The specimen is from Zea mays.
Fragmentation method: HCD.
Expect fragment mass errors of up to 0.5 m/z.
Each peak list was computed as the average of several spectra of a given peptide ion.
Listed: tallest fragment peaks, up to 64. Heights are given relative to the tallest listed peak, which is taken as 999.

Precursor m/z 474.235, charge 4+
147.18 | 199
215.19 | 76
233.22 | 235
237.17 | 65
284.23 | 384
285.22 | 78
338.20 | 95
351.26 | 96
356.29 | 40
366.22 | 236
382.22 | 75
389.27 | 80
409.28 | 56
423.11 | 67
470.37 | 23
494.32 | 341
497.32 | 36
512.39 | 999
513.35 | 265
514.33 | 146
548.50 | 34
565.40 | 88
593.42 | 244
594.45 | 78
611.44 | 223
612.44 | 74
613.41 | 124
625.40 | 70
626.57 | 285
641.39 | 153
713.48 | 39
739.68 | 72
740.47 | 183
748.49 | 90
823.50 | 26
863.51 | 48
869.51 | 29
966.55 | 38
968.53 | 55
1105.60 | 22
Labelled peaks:
147.18 y1
284.23 y2
389.27 a4
494.32 y4-H2O
512.39 y4
513.35 y4 13C
593.42 y5-H2O
594.45 y5-H2O 13C
611.44 y5
612.44 y5 13C
625.40 b6-H2O
626.57 y10²⁺
739.68 y12²⁺
740.47 b13²⁺
748.49 y6
Peptide: LSSEPEFLENHVPMHK (99%)
PTMs: none | Formula: C84H128N22O26S | Matched intensity: 64% | Stretches of unproven order: L1-E4, P5-E6, F7-N10